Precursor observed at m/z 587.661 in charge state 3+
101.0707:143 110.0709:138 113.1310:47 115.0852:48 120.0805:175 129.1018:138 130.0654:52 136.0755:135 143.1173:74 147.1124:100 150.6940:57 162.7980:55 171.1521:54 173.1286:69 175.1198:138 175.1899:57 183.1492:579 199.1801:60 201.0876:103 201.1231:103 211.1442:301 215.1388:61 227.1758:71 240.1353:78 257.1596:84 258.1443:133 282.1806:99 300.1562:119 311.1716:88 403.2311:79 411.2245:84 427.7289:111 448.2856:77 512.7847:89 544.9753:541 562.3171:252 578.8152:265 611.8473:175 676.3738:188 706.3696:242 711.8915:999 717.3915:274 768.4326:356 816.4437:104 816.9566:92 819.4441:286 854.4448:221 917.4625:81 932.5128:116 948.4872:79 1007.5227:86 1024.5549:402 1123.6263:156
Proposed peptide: GAPLAEVVGLHSNLQQK
Probability: 99%
Other contenders: none close
Mods: none
Calculated mass: 1759.9581 Da
Matched intensity: 69%
Bond coverage: 11 of 16
Protein: ATP-dependent RNA helicase (TGME49_270620, S8EYD0)
Precursor neutral mass: 1759.961 Da
Order not fixed by the main ion series: G1-A2, G9-L10, S12-L14
Interpreted peaks:
y1 +K 147.11
y3 +QQ 403.23
y6 +SNL 717.39
y7 +H 854.44
y7²⁺ 427.73
y9 +GL 1024.55
y9²⁺ 512.78
y10 +V 1123.63
y10²⁺ 562.32
y11²⁺ +V 611.85
y12²⁺ +E 676.37
y13²⁺ +A 711.89
y14²⁺ +L 768.43
y15²⁺ +P 816.96
y15³⁺ 544.98
y1-H2O 129.10
y2-H2O 257.16
y2-NH3 258.14
y9-NH3 1007.52
a2 101.07
internal PL-CO 183.15
internal AE 201.09
internal PL 211.14
internal APL 282.18
internal AEV 300.16
internal PLAE 411.22
imm. H 110.07

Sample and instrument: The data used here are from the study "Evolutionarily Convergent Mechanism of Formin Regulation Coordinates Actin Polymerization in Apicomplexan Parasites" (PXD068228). Sample origin: Toxoplasma gondii ME49. The peptides come from proteins digested with trypsin. These spectra were measured on Orbitrap Eclipse.